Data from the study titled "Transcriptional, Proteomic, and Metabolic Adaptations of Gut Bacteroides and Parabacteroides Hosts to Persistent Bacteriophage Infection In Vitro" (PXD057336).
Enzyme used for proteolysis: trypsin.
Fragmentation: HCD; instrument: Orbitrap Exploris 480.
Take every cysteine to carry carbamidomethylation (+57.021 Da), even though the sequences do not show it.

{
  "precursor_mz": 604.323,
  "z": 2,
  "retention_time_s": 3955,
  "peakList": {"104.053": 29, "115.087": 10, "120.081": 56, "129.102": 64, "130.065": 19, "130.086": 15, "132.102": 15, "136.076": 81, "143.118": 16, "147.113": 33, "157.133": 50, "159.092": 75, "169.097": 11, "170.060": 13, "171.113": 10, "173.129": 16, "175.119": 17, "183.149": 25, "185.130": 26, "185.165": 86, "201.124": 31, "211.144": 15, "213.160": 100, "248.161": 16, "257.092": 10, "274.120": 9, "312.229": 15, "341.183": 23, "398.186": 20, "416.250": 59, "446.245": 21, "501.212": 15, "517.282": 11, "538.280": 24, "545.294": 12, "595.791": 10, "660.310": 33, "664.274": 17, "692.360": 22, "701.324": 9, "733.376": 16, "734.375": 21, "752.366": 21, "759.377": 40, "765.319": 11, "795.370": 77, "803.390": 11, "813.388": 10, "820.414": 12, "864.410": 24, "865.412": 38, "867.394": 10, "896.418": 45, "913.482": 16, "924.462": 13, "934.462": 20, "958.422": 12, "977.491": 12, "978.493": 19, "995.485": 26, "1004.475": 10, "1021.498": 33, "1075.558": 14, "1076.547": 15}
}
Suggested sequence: VLVTPDKCYI (confidence 0.99)
Formula: C55H90N12O16S
Calculated monoisotopic mass: 1206.6318 Da
Cleavages seen: 5 of 9
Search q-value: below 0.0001
Residues whose order the peaks leave open: V1-L2, P5-C8
Ions assigned:
b(2) 213.160
a(2) 185.165
Y immonium 136.076
y(6) 795.370
y(7) 896.418
y(8) 995.485
internal-PDK 341.183
y(6)²⁺ 398.186
internal-PDKCY 664.274
b(8) 913.482
y(1) 132.102
b(9) 1076.547
internal-PDKC 501.212
b(3) 312.229